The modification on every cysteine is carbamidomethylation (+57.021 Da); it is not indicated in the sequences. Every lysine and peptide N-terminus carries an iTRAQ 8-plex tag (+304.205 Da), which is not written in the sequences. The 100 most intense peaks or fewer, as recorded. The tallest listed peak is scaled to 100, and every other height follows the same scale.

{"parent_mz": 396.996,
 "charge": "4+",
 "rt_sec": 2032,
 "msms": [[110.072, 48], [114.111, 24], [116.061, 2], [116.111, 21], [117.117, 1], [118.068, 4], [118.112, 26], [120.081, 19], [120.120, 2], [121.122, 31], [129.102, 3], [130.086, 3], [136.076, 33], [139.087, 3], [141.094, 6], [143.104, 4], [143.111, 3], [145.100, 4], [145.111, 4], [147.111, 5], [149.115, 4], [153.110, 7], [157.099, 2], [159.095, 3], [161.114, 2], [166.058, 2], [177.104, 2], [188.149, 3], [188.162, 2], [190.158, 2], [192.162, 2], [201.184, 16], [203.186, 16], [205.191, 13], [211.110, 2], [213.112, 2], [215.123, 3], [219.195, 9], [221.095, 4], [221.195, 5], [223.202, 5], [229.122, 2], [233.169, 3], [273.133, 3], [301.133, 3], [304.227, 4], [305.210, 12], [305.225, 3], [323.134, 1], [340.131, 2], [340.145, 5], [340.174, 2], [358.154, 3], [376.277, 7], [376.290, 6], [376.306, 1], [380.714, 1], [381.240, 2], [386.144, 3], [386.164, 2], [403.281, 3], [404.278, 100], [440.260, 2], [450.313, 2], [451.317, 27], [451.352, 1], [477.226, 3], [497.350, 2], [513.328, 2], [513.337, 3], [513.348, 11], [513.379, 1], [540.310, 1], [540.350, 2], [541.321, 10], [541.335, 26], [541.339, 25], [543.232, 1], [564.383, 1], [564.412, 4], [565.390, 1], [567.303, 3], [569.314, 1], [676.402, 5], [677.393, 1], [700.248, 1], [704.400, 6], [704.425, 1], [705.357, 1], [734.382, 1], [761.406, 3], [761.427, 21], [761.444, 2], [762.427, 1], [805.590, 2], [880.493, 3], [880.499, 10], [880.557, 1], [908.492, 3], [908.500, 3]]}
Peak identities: Imm-H (110.072) | reporter (114.111) | reporter (116.111) | reporter (117.117) | reporter (118.112) | reporter (120.120) | reporter (121.122) | Imm-Y (136.076) | cleaved tag (305.210) | a1 (376.290) | b1 (404.278) | y1 (451.317) | a2 (513.348) | b2 (541.339) | y2 (564.412) | a3 (676.402) | b3 (704.400) | b4 (761.427) | b4 13C (762.427) | a5 (880.499) | b5 (908.492)
Best hit: VHYGFILK (very high)
Modifications: only the fixed ones; Theoretical neutral mass: 1583.9649 Da; Bond coverage: 7 of 7; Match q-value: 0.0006; Source protein: Aspartate beta-hydroxylase (ASPH, A0ABI7WJA8); Protein positions: 512-519; Species: Felis catus; Measured neutral mass: 1583.955 Da; Residues the ladder does not order: none

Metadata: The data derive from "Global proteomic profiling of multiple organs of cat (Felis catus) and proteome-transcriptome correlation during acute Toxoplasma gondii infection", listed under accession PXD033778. This sample is of Felis catus origin. The protease here was trypsin. Data acquired on TripleTOF 5600.